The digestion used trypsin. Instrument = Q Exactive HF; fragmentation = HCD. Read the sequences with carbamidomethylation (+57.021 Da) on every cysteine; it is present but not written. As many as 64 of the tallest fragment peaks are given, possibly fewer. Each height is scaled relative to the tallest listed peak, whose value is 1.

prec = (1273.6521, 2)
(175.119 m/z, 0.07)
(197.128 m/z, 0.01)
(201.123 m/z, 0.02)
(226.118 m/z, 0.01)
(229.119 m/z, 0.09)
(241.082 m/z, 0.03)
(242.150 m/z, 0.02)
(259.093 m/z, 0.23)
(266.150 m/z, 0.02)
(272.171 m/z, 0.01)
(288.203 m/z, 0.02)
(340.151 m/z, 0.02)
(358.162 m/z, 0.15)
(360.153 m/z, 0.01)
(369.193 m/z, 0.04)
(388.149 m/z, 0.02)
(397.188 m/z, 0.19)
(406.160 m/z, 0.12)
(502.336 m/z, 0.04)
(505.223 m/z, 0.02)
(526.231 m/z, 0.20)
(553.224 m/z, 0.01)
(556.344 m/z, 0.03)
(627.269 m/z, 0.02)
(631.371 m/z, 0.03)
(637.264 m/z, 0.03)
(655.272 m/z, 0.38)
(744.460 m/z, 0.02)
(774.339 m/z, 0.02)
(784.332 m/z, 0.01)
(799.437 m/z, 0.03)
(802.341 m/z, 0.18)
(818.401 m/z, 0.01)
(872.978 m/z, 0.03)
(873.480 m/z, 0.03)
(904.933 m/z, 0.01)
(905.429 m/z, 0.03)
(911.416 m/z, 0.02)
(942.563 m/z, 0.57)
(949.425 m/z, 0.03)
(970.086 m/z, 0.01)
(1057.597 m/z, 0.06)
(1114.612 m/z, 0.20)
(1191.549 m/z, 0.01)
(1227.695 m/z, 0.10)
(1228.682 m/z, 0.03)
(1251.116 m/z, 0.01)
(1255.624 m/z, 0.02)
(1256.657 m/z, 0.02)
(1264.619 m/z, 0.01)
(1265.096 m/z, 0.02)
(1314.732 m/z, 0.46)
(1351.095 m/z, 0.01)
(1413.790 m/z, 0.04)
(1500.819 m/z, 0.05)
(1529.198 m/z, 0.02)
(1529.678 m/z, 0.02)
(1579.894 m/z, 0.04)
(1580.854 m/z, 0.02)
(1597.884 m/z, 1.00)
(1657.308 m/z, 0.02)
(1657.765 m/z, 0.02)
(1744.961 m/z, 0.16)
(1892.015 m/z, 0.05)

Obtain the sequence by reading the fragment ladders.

Precursor m/z = 1273.6521, charge = 2+, neutral mass = 2545.290 Da.

y series, read from the C-terminus, starting from water plus a proton (19.018):
y1 175.119: +156.101 = R
y2 288.203: +113.084 = L/I
y4 502.336: +214.133 = a gap consistent with L/I + T
y5 631.371: +129.035 = E
y6 744.460: +113.089 = L/I
y8 942.563: +198.103 = a gap consistent with P + T
y9 1057.597: +115.034 = D
y10 1114.612: +57.015 = G
y11 1227.695: +113.083 = L/I
y12 1314.732: +87.037 = S
y13 1413.790: +99.058 = V
y14 1500.819: +87.029 = S
y15 1597.884: +97.065 = P
y16 1744.961: +147.077 = F
y17 1892.015: +147.054 = F
From the final y ion to the full peptide (MH+): 654.28 = a stretch of undetermined residues

b ions read from the N-terminal end; the starting point is a proton (1.007):
b? 397.188: +396.181 = a stretch of undetermined residues
b? 526.231: +129.043 = E
b? 655.272: +129.041 = E
b? 802.341: +147.069 = F

Putting the steps together: [396.181 Da]EEFFPSVSLGD[198.103 Da]LE[214.133 Da]LR. This is not a full sequence. I and L are not distinguished.

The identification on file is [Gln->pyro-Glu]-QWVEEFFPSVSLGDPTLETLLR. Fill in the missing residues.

The gap of 396.181 is [Gln->pyro-Glu]-QWV, calculated 396.180.
The gap of 198.103 is PT, calculated 198.100.
The gap of 214.133 is TL, calculated 214.132.
Calculated mass 2545.274 Da; observed 2545.290 Da.

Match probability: 99%
Ion assignments: y(15) (1597.884), y(8) (942.563), y(12) (1314.732), b(5) (655.272), int. EE (259.093), b(4) (526.231), y(10) (1114.612), b(3) (397.188), b(6) (802.341), y(16) (1744.961), int. VEE (358.162), int. EEF (406.160), y(11) (1227.695), int. VE (229.119), y(1) (175.119), y(9) (1057.597), y(17) (1892.015), y(14) (1500.819), y(4) (502.336), a(3) (369.193), y(13) (1413.790), y(5) (631.371), y(15)^2 (799.437), y(16)^2 isotope (873.480), b(5)-H2O (637.264), int. EE-H2O (241.082), y(16)^2 (872.978), y(6) (744.460), y(15)-NH3 (1580.854), y(2) (288.203), int. EEF-H2O (388.149), int. VEE-H2O (340.151), int. SL (201.123), b(6)-H2O (784.332)